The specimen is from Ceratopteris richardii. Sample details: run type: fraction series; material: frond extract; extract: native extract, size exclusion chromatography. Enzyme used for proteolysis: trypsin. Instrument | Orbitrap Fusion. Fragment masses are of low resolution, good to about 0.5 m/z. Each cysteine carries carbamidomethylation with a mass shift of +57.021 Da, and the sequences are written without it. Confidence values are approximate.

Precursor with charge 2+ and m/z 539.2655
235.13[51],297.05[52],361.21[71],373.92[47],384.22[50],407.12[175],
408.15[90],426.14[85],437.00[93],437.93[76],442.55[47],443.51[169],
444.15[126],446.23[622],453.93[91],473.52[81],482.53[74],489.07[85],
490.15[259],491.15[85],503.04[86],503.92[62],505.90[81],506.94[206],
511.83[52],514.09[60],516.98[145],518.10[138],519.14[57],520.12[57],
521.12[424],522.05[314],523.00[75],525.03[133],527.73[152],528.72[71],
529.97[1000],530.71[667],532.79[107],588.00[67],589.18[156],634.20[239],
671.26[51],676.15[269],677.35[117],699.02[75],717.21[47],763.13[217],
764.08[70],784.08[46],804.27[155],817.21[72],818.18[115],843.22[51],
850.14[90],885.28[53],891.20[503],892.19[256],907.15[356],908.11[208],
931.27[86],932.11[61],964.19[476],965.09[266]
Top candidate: IGGSEVQMEK - confident, 99%
Formula: C44H76N12O17S | Intensity explained: 36% | Bond coverage: 7 of 9 | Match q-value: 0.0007 | From protein: Protein kinase domain-containing protein (KP509_03G030300, A0A8T2UYI8) | Taxon: Ceratopteris richardii | Observed mass: 1076.516 Da | Order not shown by the fragments: V6-Q7, M8-E9
Peak annotations:
235.13[51] [unknown],297.05[52] [b(4)-H2O],361.21[71] [unknown],373.92[47] [unknown],384.22[50] [unknown],407.12[175] [y(3)],
408.15[90] [unknown],426.14[85] [unknown],437.00[93] [unknown],437.93[76] [unknown],442.55[47] [unknown],443.51[169] [unknown],
444.15[126] [b(5)],446.23[622] [unknown],453.93[91] [unknown],473.52[81] [unknown],482.53[74] [y(9)++],489.07[85] [unknown],
490.15[259] [unknown],491.15[85] [unknown],503.04[86] [unknown],503.92[62] [unknown],505.90[81] [unknown],506.94[206] [unknown],
511.83[52] [unknown],514.09[60] [unknown],516.98[145] [unknown],518.10[138] [unknown],519.14[57] [unknown],520.12[57] [unknown],
521.12[424] [unknown],522.05[314] [unknown],523.00[75] [unknown],525.03[133] [b(6)-H2O],527.73[152] [unknown],528.72[71] [unknown],
529.97[1000] [prec-H2O++],530.71[667] [unknown],532.79[107] [unknown],588.00[67] [unknown],589.18[156] [unknown],634.20[239] [y(5)],
671.26[51] [b(7)],676.15[269] [unknown],677.35[117] [unknown],699.02[75] [unknown],717.21[47] [unknown],763.13[217] [y(6)],
764.08[70] [y(6) iso1],784.08[46] [b(8)-H2O],804.27[155] [unknown],817.21[72] [unknown],818.18[115] [unknown],843.22[51] [unknown],
850.14[90] [y(7)],885.28[53] [unknown],891.20[503] [unknown],892.19[256] [unknown],907.15[356] [y(8)],908.11[208] [y(8) iso1],
931.27[86] [b(9)],932.11[61] [b(9) iso1],964.19[476] [y(9)],965.09[266] [y(9) iso1]